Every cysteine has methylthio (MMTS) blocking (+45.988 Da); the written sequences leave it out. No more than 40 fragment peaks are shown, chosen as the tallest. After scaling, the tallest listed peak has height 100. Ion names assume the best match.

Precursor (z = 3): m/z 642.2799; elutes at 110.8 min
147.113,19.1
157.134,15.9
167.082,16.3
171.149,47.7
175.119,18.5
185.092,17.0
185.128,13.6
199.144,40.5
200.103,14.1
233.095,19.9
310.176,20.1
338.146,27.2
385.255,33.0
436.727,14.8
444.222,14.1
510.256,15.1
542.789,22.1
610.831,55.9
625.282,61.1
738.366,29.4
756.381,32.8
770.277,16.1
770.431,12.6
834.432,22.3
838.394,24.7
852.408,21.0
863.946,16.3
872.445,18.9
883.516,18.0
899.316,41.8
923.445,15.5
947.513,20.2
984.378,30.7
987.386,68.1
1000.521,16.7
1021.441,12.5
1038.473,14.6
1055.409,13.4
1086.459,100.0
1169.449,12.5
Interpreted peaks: y1 at 147.113, a2 at 233.095, y2 at 310.176, y4 at 510.256, y5 at 625.282, y6 at 738.366, b6-18 at 770.277, y7 at 852.408, y8 at 923.445, b8-18 at 984.378, y9-17 at 1021.441, y9 at 1038.473, b9-18 at 1055.409, b10-18 at 1169.449
Putative peptide: EMIQHCVDANIDEAYK
Reliability: 99%
Modified residues: only the fixed ones | Calculated monoisotopic mass: 1923.8165 Da | Error: +0.7 ppm | Intensity explained: 29% | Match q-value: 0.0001 | Protein match: Replication factor C subunit 2 (Rfc2, Q9WUK4) | Position in protein: 260-275 | Protein's organism: Mus musculus | Measured neutral mass: 1923.818 Da

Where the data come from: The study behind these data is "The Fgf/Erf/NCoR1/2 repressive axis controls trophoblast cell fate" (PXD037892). The biological material was derived from Mus musculus. Sample details: strain: TSGFP trophoblast stem cell line; material: trophoblast stem cells; genotype: Tbl1x-3xFlag overexpression; treatment: PD0325901; dose: 3 µM; extract: anti-FLAG co-immunoprecipitation of nuclear extract, on-bead digest; method: Orbitrap Fusion Lumos. Digest: trypsin. The fragments were produced by HCD.